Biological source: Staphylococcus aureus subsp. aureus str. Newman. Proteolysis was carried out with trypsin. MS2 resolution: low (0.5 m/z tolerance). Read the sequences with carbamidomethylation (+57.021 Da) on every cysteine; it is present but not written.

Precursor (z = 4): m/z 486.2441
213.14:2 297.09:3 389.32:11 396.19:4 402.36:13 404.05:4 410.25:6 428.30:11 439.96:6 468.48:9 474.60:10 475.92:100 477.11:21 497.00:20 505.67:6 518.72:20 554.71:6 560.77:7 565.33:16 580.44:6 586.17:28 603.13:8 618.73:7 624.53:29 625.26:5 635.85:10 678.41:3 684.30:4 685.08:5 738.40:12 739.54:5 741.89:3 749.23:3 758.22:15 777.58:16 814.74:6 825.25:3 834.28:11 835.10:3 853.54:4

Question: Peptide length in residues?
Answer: The peptide is 17 residues long.

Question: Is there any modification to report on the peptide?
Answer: No reportable modification.

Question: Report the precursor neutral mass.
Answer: Mass (neutral) 1940.947 Da, computed as (m/z − 1.00728) × 4.

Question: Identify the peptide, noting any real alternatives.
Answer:
#1 ADKLPSKDHPDYADLEK (0.99)

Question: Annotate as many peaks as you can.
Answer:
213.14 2 ?
297.09 3 ?
389.32 11 y3
396.19 4 ?
402.36 13 b11^3
404.05 4 ?
410.25 6 b4-18
428.30 11 b4 or b8^2
439.96 6 ?
468.48 9 ?
474.60 10 ?
475.92 100 y8^2
477.11 21 ?
497.00 20 b9^2
505.67 6 ?
518.72 20 b14^3
554.71 6 ?
560.77 7 ?
565.33 16 ?
580.44 6 ?
586.17 28 y15^3
603.13 8 b11^2
618.73 7 ?
624.53 29 y16^3
625.26 5 ?
635.85 10 ?
678.41 3 ?
684.30 4 b12^2
685.08 5 ?
738.40 12 y6
739.54 5 y6 iso1
741.89 3 ?
749.23 3 ?
758.22 15 y13^2
777.58 16 b14^2
814.74 6 y14^2
825.25 3 ?
834.28 11 b15^2
835.10 3 ?
853.54 4 y7